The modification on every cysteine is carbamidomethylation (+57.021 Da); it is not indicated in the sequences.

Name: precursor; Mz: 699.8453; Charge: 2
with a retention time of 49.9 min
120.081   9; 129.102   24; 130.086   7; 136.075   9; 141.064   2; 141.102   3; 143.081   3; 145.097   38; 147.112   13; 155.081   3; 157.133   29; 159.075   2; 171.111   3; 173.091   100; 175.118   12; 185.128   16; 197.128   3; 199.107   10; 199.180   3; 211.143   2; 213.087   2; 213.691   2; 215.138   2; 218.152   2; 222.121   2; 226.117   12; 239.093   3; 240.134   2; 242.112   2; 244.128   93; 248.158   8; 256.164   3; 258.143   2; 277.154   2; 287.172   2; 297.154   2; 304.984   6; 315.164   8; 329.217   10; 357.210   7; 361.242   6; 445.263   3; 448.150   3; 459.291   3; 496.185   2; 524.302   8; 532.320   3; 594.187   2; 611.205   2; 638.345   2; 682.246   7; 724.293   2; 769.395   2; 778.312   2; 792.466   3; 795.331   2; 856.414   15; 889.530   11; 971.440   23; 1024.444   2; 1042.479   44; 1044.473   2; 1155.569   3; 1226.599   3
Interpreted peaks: 147.112 y1 +K | 248.158 y2 +T | 361.242 y3 +L | 524.302 y4 +Y | 638.345 y5 +N | 769.395 y6 +M | 856.414 y7 +S | 971.440 y8 +N(deam) | 1042.479 y9 +A | 1155.569 y10 +I | 1226.599 y11 +A | 173.091 b2 +TA | 244.128 b3 +A | 357.210 b4 +I | 129.102 y1-H2O | 130.086 y1-NH3 | 155.081 b2-H2O | 226.117 b3-H2O | 145.097 a2 | 329.217 a4 | 143.081 internal-AA | 157.133 internal-AI-CO | 185.128 internal-AI | 197.128 internal-LT-H2O | 215.138 internal-LT | 256.164 internal-AAI | 277.154 internal-YL | 448.150 internal-N(deam)SMN | 496.185 internal-SMNY | 136.075 imm Y
Putative peptide: TAAIAN(deam)SMNYLTK (99%)
PTMs: deamidation on N6
Elemental formula: C60H99N15O21S
Error: -7.2 ppm
Bonds covered: 11 of 12
From protein: UDP-glucose:glycoprotein glucosyltransferase 1 (Uggt1, Q6P5E4)
Residues whose order the peaks leave open: T1-A2

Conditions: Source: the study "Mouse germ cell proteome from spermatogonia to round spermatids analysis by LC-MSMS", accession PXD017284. This one is from Mus musculus. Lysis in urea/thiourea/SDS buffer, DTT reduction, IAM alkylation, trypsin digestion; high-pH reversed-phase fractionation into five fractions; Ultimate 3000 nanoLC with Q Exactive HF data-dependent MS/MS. Conditions of this sample: material: male germ cells; fraction: fraction 2. Proteins were cut into peptides with trypsin. Fragmentation: HCD; instrument: Q Exactive HF.